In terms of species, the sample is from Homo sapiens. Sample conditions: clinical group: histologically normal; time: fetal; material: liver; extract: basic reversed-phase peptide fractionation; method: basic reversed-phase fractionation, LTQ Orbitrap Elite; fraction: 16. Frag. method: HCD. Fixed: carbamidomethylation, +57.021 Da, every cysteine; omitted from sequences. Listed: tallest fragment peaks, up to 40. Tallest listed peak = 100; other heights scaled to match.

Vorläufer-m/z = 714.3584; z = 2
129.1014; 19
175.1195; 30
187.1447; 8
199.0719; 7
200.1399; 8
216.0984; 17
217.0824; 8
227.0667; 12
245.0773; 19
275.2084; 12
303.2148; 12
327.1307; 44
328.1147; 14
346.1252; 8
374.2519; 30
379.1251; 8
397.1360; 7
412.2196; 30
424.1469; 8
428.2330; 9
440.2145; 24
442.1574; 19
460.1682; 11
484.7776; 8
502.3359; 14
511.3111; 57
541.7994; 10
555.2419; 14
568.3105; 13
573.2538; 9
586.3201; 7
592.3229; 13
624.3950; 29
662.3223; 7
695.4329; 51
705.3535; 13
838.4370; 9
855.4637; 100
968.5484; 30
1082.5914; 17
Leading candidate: EDTNLCAIHAKR
Chance of being right: 99%
Modifications: only the fixed ones | Chemical formula: C58H98N20O20S | Theoretical neutral mass: 1426.6987 Da
Fragment matches: [(855.4637, "y7"), (511.3111, "y4"), (695.4329, "y6"), (374.2519, "y3"), (968.5484, "y8"), (175.1195, "y1"), (624.3950, "y5"), (442.1574, "b4-H2O"), (245.0773, "b2"), (1082.5914, "y9"), (216.0984, "int. TN"), (555.2419, "b5-H2O"), (328.1147, "b3-H2O"), (592.3229, "y10++"), (705.3535, "precursor-H2O++"), (303.2148, "y2"), (227.0667, "b2-H2O"), (460.1682, "b4"), (541.7994, "y9++"), (838.4370, "y7-NH3"), (573.2538, "b5"), (428.2330, "y7++"), (346.1252, "b3"), (484.7776, "y8++"), (217.0824, "a2"), (200.1399, "int. AK")]